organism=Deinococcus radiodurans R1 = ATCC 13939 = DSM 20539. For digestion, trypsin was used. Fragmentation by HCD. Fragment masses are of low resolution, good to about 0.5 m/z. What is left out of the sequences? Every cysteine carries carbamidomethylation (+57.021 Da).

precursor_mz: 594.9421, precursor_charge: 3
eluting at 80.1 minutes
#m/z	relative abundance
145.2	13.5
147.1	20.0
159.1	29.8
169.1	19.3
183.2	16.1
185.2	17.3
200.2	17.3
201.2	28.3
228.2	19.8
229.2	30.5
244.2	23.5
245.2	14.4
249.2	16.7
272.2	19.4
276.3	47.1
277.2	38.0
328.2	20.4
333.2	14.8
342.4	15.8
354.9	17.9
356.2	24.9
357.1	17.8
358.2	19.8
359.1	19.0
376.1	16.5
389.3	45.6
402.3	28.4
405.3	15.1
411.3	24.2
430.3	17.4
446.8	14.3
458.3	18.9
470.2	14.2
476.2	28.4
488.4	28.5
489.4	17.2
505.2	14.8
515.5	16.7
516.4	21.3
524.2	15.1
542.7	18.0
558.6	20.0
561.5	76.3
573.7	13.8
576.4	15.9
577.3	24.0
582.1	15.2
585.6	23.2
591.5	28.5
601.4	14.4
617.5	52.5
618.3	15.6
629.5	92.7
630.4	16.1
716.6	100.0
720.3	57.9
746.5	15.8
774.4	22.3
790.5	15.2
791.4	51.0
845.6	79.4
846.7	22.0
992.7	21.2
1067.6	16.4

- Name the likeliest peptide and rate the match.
  M(ox)QEADEAFEVEVLEK [very strong, 99%]

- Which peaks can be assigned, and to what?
  716.6 -> y6 | 845.6 -> y7 | 720.3 -> b6 | 617.5 -> y5 | 791.4 -> b7 | 276.3 -> y2 | 389.3 -> y3 | 591.5 -> b5 | 488.4 -> y4 | 846.7 -> y7 isotope | 992.7 -> y8 | 147.1 -> y1 | 458.3 -> b4-H2O | 1067.6 -> b9 | 618.3 -> y5 isotope | 405.3 -> b3 | 470.2 -> b8++

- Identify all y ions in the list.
  y1, y2, y3, y4, y5, y6, y7 and y8.

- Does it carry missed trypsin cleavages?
  Missed sites: 0.

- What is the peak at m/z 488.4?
  What appears at m/z 488.4 is y4, namely the last 4 residues (VLEK), charge 1+.